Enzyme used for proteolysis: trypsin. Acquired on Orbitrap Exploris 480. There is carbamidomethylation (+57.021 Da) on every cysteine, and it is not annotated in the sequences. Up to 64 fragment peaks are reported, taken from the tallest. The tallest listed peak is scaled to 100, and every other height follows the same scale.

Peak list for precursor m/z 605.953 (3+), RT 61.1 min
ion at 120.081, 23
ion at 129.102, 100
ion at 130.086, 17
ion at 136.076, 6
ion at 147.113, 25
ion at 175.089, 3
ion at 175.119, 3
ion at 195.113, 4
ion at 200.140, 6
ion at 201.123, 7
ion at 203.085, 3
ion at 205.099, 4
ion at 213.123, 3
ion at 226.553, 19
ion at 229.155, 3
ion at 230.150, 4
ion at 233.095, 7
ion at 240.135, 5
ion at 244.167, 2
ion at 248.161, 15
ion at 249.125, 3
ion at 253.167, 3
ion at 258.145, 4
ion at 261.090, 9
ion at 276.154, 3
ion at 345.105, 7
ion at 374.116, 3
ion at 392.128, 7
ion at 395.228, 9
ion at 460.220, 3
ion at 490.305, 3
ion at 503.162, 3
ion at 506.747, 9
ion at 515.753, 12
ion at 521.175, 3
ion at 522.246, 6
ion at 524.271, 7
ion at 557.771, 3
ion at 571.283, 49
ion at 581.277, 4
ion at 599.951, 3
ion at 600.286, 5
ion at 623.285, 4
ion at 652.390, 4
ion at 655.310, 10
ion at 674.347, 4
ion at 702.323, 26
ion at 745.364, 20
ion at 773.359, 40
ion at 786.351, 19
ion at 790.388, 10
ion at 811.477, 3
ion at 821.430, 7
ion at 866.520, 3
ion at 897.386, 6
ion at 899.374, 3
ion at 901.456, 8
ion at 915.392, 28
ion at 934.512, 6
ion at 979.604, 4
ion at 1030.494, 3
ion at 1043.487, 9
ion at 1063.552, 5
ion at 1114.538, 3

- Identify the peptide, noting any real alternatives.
  IRDADMAKEMMEFTK
ID confidence: 99%
Runners-up: -

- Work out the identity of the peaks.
  120.08 = immonium F, 129.10 = y(1)-H2O, 130.09 = y(1)-NH3, 147.11 = y(1), 175.09 = internal-MA-CO, 200.14 = internal-AK, 203.09 = internal-MA, 230.15 = y(2)-H2O, 233.10 = internal-EM-CO, 240.14 = internal-KE-H2O, 248.16 = y(2), 249.13 = internal-FT, 253.17 = b(2)-NH3, 258.15 = internal-KE, 261.09 = internal-EM, 392.13 = internal-EMM, 395.23 = y(3), 460.22 = internal-MAKE, 506.75 = b(9)-H2O++, 515.75 = b(9)++, 521.18 = internal-EMME, 522.25 = y(8)++, 524.27 = y(4), 557.77 = y(9)++, 571.28 = b(5), 581.28 = b(10)++, 599.95 = parent-H2O+++, 600.29 = parent-H2O+++ 13C, 623.29 = y(10)++, 655.31 = y(5), 702.32 = b(6), 745.36 = a(7), 773.36 = b(7), 786.35 = y(6), 897.39 = y(7)-H2O, 901.46 = b(8), 915.39 = y(7), 1030.49 = b(9), 1043.49 = y(8)

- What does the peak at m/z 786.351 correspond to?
  The signal at m/z 786.351 corresponds to y(6), namely the last 6 residues (MMEFTK), charge 1+.